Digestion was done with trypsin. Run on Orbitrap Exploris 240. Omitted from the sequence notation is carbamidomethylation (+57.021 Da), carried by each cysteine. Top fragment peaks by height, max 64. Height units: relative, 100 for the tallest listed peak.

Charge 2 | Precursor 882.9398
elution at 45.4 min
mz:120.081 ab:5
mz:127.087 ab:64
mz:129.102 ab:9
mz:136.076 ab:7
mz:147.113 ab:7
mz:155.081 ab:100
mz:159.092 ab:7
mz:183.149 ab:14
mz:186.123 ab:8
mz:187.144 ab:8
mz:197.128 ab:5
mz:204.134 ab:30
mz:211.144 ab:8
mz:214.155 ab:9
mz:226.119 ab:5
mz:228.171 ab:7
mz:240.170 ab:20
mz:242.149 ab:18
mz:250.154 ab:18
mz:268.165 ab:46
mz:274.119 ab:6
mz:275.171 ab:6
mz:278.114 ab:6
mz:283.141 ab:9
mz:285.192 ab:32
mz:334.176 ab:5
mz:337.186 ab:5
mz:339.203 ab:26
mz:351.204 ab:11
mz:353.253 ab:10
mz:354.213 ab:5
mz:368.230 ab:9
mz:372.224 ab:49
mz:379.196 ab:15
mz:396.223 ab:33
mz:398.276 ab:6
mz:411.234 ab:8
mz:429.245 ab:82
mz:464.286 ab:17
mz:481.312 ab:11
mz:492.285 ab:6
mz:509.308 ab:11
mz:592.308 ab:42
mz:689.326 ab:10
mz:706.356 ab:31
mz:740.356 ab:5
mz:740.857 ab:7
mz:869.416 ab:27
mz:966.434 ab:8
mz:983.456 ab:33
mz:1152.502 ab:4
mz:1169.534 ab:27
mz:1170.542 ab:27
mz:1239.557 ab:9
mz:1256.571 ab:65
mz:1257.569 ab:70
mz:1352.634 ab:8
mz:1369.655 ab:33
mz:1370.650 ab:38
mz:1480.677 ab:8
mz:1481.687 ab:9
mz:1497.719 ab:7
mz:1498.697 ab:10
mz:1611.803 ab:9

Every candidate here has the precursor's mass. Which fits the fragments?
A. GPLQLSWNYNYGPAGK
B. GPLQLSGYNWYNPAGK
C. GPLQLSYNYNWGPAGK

A, peptide GPLQLSWNYNYGPAGK. Ion types: b and y; matched: 17 for A, 12 for B and 13 for C.

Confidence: 99%
Ions assigned:
127.087 → a2
129.102 → y1-H2O
136.076 → imm Y
147.113 → y1
155.081 → b2
159.092 → imm W
183.149 → internal-PL-CO
186.123 → y2-H2O
204.134 → y2
211.144 → internal-PL
214.155 → internal-LQ-CO
226.119 → internal-GPA
240.170 → a3
242.149 → internal-LQ
250.154 → b3-H2O
268.165 → b3
274.119 → internal-SW
275.171 → y3
278.114 → internal-NY
283.141 → internal-GPAG
339.203 → internal-PLQ
354.213 → y4-H2O
368.230 → a4
372.224 → y4
379.196 → b4-NH3
396.223 → b4
429.245 → y5
481.312 → a5
492.285 → b5-NH3
509.308 → b5
592.308 → y6
689.326 → y7-NH3
706.356 → y7
740.356 → y13-H2O(2+)
740.857 → y13-H2O(2+) isotope
869.416 → y8
966.434 → y9-NH3
983.456 → y9
1152.502 → y10-NH3
1169.534 → y10
1170.542 → y10 isotope
1256.571 → y11
1257.569 → y11 isotope
1352.634 → y12-NH3
1369.655 → y12
1370.650 → y12 isotope
1480.677 → y13-NH3
1481.687 → y13-NH3 isotope
1497.719 → y13